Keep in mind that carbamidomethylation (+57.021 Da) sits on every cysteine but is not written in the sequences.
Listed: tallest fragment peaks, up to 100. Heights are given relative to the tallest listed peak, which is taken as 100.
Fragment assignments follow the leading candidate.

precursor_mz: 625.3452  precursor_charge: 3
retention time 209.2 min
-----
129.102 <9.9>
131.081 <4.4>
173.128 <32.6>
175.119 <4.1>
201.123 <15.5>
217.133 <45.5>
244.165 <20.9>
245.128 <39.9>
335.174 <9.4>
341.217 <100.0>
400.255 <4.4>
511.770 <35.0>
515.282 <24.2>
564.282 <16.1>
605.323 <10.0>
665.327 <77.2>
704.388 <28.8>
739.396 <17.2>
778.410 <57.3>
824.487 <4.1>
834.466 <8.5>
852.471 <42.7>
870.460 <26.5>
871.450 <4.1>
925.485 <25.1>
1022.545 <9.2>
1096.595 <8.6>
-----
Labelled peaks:
335.174,y3+ +MGK
564.282,y5+ +TQ
665.327,y6+ +T
778.410,y7+ +I
925.485,y8+ +F
1022.545,y9+ +P
511.770,y9++
739.396,b7+
852.471,b8+ +I
1096.595,b10+ +PF
129.102,y1-H2O+
834.466,b8-H2O+
824.487,a8+
217.133,PF-CO internal
245.128,PF internal
400.255,KTGI internal
Suggested sequence: [-17.0265]-QLIDKTGIPFITTQMGK
ID confidence: 0.90
Error: +6.3 ppm
Matched intensity: 60%
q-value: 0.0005
Source protein: Acetolactate synthase (PP_1157, Q877U6)
Organism: Pseudomonas putida
Stretches of unproven order: Q1-G7, T13-Q14, M15-K17

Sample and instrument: The sample originates from Pseudomonas putida KT2440. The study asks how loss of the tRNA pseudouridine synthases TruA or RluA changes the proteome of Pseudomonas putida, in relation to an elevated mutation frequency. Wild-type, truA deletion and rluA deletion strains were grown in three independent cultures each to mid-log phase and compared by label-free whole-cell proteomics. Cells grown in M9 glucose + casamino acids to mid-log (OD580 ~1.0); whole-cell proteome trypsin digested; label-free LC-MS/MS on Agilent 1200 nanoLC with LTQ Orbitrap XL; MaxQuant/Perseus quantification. Experimental condition: strain: PaW85 (KT2440 isogenic); material: whole cells; genotype: wild type; medium: M9 glucose + casamino acids; time: mid-log phase. Digestion: trypsin. Instrument: LTQ Orbitrap XL.